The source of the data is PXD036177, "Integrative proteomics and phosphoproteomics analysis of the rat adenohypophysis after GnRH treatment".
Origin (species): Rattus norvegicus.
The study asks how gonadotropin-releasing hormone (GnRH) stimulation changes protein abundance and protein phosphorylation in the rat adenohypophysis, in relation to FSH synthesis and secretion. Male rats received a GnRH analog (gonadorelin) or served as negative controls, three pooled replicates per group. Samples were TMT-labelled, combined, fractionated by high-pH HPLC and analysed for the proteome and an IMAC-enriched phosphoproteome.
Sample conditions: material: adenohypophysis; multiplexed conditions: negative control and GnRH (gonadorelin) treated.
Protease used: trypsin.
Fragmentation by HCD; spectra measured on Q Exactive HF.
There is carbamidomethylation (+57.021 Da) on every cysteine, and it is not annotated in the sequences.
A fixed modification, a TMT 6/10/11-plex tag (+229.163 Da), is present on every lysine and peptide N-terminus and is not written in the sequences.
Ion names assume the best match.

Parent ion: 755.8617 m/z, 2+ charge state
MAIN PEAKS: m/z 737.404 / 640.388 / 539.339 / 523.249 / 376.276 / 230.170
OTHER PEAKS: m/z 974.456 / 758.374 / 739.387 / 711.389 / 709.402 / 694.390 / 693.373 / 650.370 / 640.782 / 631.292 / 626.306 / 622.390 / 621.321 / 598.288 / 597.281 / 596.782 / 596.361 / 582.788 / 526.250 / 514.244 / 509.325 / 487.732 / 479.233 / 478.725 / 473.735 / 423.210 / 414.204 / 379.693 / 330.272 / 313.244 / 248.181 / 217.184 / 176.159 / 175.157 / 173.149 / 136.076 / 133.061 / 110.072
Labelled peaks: 133.061 -> y1 +N, 621.321 -> b3 +NNY, 758.374 -> b4 +H, 423.210 -> b5^2 +S, 974.456 -> b6 +E, 487.732 -> b6^2, 523.249 -> b7^2 +A, 596.782 -> b8^2 +F, 414.204 -> b5-H2O^2, 478.725 -> b6-H2O^2, 514.244 -> b7-H2O^2, 631.292 -> b9-H2O^2, 110.072 -> immonium H, 136.076 -> immonium Y, 230.170 -> whole tag, 597.281 -> b8^2 iso1
Proposed sequence: NNYHSEAFSVN
Confidence in the match: secure, 99%
Mass error: +2.5 ppm
Bond coverage: 7 of 10
Precursor neutral mass: 1509.709 Da
Residues whose order the peaks leave open: N1-Y3, S9-V10